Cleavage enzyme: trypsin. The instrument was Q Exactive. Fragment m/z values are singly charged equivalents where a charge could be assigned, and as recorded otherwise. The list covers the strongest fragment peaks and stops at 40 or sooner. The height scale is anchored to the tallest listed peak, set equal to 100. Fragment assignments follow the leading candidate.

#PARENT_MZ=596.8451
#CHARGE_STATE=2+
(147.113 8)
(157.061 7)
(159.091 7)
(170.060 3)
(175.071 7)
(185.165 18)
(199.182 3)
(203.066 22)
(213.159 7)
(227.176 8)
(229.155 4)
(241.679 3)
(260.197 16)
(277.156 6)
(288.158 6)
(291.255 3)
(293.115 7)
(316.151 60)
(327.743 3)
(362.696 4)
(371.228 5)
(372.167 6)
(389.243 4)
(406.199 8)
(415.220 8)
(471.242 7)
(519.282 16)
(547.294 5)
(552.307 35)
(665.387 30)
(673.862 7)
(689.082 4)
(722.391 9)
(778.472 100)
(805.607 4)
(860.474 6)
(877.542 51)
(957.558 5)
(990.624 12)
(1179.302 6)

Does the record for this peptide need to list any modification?
No.

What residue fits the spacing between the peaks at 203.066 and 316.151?
Taking the difference yields 113.085, in agreement with leucine or isoleucine (L/I), residue mass 113.084.

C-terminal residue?
Lysine [K].

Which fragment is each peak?
147.113 y1, 260.197 y2, 389.243 y3, 552.307 y4, 665.387 y5, 778.472 y6, 877.542 y7, 990.624 y8, 203.066 b2, 316.151 b3, 415.220 b4, 371.228 y3-H2O, 175.071 a2, 288.158 a3, 185.165 int(LV-CO), 199.182 int(LL-CO), 213.159 int(LV), 227.176 int(LL), 277.156 int(LY), 293.115 int(YE), 406.199 int(LYE), 519.282 int(LLYE)

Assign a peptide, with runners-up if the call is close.
SDLVLLYELK (very strong)